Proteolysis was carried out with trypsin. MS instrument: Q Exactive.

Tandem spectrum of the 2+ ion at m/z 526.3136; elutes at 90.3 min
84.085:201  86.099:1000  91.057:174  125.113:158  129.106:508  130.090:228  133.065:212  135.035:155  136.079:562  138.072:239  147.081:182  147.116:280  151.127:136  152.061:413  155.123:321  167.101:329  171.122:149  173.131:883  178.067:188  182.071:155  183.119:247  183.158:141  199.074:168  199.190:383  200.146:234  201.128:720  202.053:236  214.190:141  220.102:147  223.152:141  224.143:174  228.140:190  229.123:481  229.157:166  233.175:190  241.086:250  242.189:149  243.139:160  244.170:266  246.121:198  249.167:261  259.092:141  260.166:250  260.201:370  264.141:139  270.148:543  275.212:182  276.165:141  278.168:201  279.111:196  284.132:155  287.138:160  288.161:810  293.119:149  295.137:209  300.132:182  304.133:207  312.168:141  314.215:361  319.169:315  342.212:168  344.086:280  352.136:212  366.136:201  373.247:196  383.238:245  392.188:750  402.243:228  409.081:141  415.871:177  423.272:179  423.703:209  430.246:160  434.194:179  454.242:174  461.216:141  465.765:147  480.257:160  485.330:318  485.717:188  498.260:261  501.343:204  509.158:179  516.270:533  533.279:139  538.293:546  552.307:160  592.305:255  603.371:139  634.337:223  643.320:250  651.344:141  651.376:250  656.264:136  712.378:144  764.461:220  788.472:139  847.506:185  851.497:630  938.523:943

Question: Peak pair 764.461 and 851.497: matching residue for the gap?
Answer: The residue matching the gap of 87.036 is serine (S), residue mass 87.032.

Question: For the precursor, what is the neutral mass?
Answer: Neutral mass = 2 × (m/z − 1.00728) = 1050.613 Da.

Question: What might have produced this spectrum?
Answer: ISSILDYIK (near certain, 99%)

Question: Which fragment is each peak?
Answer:
mz,ion
147.116,y1+
260.201,y2+
423.272,y3+
538.293,y4+
651.376,y5+
764.461,y6+
851.497,y7+
938.523,y8+
201.128,b2+
288.161,b3+
129.106,y1-H2O+
130.090,y1-NH3+
242.189,y2-H2O+
634.337,y5-NH3+
183.119,b2-H2O+
270.148,b3-H2O+
383.238,b4-H2O+
173.131,a2+
260.166,a3+
314.215,SIL internal
342.212,ILD internal
392.188,LDY internal
86.099,imm L/I
136.079,imm Y

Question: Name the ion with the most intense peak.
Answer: You are looking at imm L/I at m/z 86.099, which corresponds to the immonium ion of leucine or isoleucine.

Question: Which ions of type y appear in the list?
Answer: y1, y2, y3, y4, y5, y6, y7 and y8.

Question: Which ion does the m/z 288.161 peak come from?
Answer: m/z 288.161 represents b3+, namely the first 3 residues (ISS), charge 1+.

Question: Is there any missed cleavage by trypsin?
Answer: None.